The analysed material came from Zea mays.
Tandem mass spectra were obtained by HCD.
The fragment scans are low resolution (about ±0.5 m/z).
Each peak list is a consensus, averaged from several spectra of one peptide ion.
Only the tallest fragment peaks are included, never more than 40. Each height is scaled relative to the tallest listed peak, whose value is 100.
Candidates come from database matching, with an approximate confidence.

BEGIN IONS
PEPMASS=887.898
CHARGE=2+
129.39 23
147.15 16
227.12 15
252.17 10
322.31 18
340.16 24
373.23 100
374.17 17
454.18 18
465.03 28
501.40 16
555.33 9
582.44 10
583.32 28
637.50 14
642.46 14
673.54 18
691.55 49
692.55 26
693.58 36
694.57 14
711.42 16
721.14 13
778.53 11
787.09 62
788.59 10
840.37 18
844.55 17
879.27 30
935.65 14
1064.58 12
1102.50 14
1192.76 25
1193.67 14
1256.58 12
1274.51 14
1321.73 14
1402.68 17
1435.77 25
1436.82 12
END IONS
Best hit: SDHNEGAEFDTAKPEK (confidence 99%)
Elemental formula: C74H111N21O30; Calculated monoisotopic mass: 1773.7806 Da; Matched intensity: 69%; Backbone bonds with an ion: 12 of 15
Ions assigned: 147.15 is y1, 322.31 is b3-H2O, 340.16 is b3, 373.23 is y3, 374.17 is y3 iso1, 454.18 is b4, 501.40 is y4, 555.33 is a5 or y5-NH3, 583.32 is b5, 673.54 is y6, 711.42 is b7, 787.09 is y14 2+, 788.59 is y7, 840.37 is b8, 844.55 is y15 2+, 879.27 is p-H2O 2+, 935.65 is y8, 1064.58 is y9, 1102.50 is b10, 1192.76 is y11, 1193.67 is y11 iso1, 1256.58 is b12-H2O, 1274.51 is b12, 1321.73 is y12, 1402.68 is b13, 1435.77 is y13, 1436.82 is y13 iso1